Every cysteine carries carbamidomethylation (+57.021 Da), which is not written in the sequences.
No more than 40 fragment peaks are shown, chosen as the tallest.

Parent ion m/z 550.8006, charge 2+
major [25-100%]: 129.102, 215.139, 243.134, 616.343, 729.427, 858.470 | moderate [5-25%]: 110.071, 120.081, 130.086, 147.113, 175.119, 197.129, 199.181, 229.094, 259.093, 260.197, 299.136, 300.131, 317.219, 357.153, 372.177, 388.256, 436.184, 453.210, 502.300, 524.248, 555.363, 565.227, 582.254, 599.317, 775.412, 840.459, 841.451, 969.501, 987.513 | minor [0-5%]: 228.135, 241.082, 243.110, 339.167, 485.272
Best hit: LEELNNAGIK (high, 99%)
Modified residues: none | Formula: C47H81N13O17 | Calculated monoisotopic mass: 1099.5873 Da | Mass error: -0.6 ppm | Explained intensity: 82% | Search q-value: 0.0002 | Species: Fusobacterium nucleatum | Residues whose order the peaks leave open: none
Peak assignments: y1-H2O+ = 129.102 | y1-NH3+ = 130.086 | y1+ = 147.113 | a2+ = 215.139 | int. LN = 228.135 | int. NN = 229.094 | int. EE-H2O = 241.082 | int. NAG = 243.110 | b2+ = 243.134 | int. EE = 259.093 | y2+ = 260.197 | int. NNA = 300.131 | y3+ = 317.219 | int. NNAG = 357.153 | b3+ = 372.177 | y4+ = 388.256 | y5-NH3+ = 485.272 | y5+ = 502.300 | y6-NH3+ = 599.317 | y6+ = 616.343 | y7+ = 729.427 | y8-H2O+ = 840.459 | y8-NH3+ = 841.451 | y8+ = 858.470 | y9-H2O+ = 969.501 | y9+ = 987.513

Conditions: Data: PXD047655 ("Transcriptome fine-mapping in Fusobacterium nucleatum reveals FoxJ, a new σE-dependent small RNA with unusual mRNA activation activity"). The sample analysed here came from Fusobacterium nucleatum subsp. nucleatum ATCC 23726. Sample conditions: strain: ATCC 23726; material: cells; genome: NZ_CP028109.1. Digestion of the proteins employed trypsin. Note that the data were acquired on Orbitrap Fusion with HCD fragmentation.